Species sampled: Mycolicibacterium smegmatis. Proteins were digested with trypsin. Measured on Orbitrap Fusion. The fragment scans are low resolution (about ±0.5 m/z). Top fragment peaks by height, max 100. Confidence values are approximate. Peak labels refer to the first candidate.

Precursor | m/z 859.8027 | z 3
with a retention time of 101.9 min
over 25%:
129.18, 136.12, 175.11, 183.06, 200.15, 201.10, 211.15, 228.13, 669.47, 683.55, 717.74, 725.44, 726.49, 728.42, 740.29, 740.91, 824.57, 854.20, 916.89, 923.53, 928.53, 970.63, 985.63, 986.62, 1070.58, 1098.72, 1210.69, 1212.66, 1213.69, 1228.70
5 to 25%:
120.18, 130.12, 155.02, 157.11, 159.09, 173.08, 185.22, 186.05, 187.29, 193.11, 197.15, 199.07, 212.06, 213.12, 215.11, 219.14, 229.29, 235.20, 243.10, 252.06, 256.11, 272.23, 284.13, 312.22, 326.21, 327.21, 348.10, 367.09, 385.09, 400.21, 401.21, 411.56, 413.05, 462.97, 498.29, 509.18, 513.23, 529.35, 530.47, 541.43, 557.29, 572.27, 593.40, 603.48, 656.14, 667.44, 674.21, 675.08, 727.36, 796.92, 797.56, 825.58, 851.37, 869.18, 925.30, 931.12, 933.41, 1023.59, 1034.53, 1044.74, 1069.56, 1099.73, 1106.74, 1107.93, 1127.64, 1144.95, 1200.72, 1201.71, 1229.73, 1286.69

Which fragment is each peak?
120.18: immonium F; 129.18: a1+; 157.11: y1-H2O+; 159.09: immonium W; 175.11: y1+; 200.15: a2+; 211.15: b2-NH3+; 228.13: b2+; 400.21: y3-NH3+; 530.47: y4+; 593.40: b5-NH3+; 683.55: b12++; 725.44: b6+; 728.42: y6+; 740.29: b13++; 796.92: b14++; 824.57: b7+; 854.20: precursor-H2O+++; 923.53: b8+; 928.53: y8+; 985.63: y9+; 986.62: y9+ isotope; 1070.58: b9+; 1098.72: y10+; 1099.73: y10+ isotope; 1127.64: b10+; 1210.69: b11-H2O+; 1212.66: y11+; 1213.69: y11+ isotope; 1228.70: b11+; 1229.73: b11+ isotope

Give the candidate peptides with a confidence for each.
RAPWVDVVFGTHNIGSLPTLLER - secure